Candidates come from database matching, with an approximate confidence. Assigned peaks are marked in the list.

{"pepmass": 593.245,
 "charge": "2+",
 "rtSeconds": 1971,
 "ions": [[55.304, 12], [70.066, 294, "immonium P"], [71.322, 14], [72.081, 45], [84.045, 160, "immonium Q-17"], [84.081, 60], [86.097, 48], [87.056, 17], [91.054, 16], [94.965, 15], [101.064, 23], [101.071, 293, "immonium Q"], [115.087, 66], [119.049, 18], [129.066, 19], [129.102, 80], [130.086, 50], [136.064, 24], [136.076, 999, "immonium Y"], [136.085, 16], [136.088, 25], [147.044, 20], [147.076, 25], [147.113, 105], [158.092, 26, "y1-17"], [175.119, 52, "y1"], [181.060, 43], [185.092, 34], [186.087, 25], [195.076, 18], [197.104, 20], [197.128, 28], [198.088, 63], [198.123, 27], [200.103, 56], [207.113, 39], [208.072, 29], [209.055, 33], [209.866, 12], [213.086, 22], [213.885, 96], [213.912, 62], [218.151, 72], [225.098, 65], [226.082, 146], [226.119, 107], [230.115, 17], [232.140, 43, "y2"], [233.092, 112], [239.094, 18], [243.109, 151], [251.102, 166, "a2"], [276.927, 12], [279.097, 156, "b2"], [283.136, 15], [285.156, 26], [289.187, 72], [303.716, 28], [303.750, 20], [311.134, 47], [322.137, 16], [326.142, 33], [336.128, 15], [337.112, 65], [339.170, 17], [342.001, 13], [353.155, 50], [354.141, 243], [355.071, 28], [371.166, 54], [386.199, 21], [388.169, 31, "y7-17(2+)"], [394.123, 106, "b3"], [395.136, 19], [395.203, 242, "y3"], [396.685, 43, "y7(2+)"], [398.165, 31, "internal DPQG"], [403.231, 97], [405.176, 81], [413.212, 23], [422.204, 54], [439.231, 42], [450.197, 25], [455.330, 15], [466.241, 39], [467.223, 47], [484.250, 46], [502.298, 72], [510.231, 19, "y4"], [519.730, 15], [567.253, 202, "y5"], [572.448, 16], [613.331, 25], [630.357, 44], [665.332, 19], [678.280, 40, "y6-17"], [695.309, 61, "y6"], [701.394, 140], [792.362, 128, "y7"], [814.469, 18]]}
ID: YDDPQGDYGR, probability 0.99
Modifications: none; Molecular formula: C50H68N14O20; Calculated monoisotopic mass: 1184.4734 Da; Intensity explained: 46%; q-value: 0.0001; From protein: LytR-Cps2A-Psr (LCP) family (Peptidoglyca n teichoic acid transferase) (Cps2a) (FTRO_0041500, A0A3F3H9F5); Stretches of unproven order: Y1-D2
Probable co-eluting peptide: QNQIAQVNAAK (2+, m/z 592.82): y1 147.113, y2 218.151, b2 243.109, y3 289.187, b3 371.166, y4 403.231, b4 484.250, y5 502.298, y6 630.357, y7 701.394

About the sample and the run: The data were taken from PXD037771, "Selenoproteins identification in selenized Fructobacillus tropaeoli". The sample was obtained from Fructobacillus tropaeoli. Recorded for this sample: strain: CRL 2034; material: cell-free extract; medium: MRSf; time: 24 h growth; extract: size-exclusion chromatography selenium peak fraction, trypsin digest. The proteins had been digested by trypsin. Setup: Q Exactive HF, HCD.